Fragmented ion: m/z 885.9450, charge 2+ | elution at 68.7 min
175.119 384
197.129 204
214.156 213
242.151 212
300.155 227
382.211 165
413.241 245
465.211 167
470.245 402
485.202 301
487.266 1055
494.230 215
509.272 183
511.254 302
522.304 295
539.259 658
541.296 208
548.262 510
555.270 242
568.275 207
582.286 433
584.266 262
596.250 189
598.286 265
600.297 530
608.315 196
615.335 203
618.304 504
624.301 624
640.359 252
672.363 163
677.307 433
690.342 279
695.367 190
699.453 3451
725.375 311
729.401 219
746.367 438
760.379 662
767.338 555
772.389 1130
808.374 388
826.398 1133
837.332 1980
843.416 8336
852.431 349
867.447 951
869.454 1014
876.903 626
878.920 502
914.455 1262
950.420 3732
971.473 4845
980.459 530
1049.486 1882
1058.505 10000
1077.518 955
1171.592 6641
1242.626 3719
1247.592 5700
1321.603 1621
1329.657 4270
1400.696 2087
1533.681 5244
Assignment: LGAEASALSGAPGAMPTNR
P(correct): 99%
Runners-up: nothing close
Mass error: +1.4 ppm
Intensity explained: 54%
Cleavages seen: 13 of 18
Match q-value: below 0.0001
Precursor neutral mass: 1769.875 Da
Order not fixed by the main ion series: L1-A3, G13-A14, P16-N18
Fragment matches:
ion	m/z
y1	175.119
a3	214.156
b3	242.151
y4	487.266
b6-H2O	511.254
b7-H2O	582.286
b7	600.297
y5	618.304
b8-H2O	695.367
y7	746.367
y8-NH3	826.398
y8	843.416
y9	914.455
y10	971.473
y11	1058.505
y12	1171.592
y13	1242.626
y14	1329.657
y15	1400.696

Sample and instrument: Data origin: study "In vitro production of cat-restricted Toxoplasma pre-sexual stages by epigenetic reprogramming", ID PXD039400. Species listed for the study: Homo sapiens and Toxoplasma gondii RH. Conditions of this sample: strain: RH AP2XII-1 mAID / AP2XI-2 mAID; material: infected human foreskin fibroblast cells; genotype: AP2XII-1 and AP2XI-2 conditional double knockdown (auxin-inducible degron); treatment: indole-3-acetic acid (AP2 depletion); time: 48 h; medium: DMEM with 10% fetal bovine serum. Proteins were proteolysed with trypsin. Acquisition was done on Q Exactive HF.